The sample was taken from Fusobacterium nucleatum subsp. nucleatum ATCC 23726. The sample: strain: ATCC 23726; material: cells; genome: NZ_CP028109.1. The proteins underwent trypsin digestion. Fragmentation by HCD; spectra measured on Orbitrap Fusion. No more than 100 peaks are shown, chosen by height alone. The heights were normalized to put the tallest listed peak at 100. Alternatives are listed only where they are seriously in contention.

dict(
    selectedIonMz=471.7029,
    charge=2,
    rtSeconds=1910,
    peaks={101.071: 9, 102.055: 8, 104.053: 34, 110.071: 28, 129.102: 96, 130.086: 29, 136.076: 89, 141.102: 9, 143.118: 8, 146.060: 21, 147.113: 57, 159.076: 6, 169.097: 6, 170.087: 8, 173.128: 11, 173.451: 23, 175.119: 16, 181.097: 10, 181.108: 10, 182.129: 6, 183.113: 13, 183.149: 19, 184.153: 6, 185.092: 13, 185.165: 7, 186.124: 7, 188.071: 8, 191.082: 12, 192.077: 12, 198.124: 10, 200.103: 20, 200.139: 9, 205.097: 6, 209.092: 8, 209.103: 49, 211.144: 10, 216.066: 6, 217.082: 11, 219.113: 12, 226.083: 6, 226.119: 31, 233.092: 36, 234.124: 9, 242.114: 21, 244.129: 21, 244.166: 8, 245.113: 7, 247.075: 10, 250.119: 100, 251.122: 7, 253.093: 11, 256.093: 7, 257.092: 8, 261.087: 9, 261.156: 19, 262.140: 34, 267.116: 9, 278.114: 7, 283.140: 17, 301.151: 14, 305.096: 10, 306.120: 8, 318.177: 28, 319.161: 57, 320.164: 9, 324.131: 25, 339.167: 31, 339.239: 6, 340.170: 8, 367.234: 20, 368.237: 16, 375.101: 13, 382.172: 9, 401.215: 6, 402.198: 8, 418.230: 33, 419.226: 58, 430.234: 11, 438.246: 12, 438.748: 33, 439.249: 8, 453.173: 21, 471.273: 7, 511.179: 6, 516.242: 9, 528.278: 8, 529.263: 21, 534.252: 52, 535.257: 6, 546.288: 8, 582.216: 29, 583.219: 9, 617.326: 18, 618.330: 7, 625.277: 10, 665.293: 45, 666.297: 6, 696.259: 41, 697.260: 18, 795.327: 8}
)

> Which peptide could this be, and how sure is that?
NYMDTGNK (high)

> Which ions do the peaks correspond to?
Imm-M (104.05); y1-H2O (129.10); y1-NH3 (130.09); Imm-Y (136.08); y1 (147.11); y2-NH3 (244.13); a2 (250.12); a2 M+1 (251.12); b2-NH3 (261.09); y2 (261.16); b2 (278.11); y3-NH3 (301.15); y3 (318.18); y4-H2O (401.22); y4-NH3 (402.20); y4 (419.23); y5-H2O (516.24); y5 (534.25); y5 M+1 (535.26); y6 (665.29); y6 M+1 (666.30)
Another precursor seems to contribute: AHDEENVAQVGDK, charge 3, m/z 471.22; its peaks: b2 (209.10); y2 (262.14); y3 (319.16); b3 (324.13); y4 (418.23); b4 (453.17); y5 (546.29); b5 (582.22); y6 (617.33); b6 (696.26); b7 (795.33)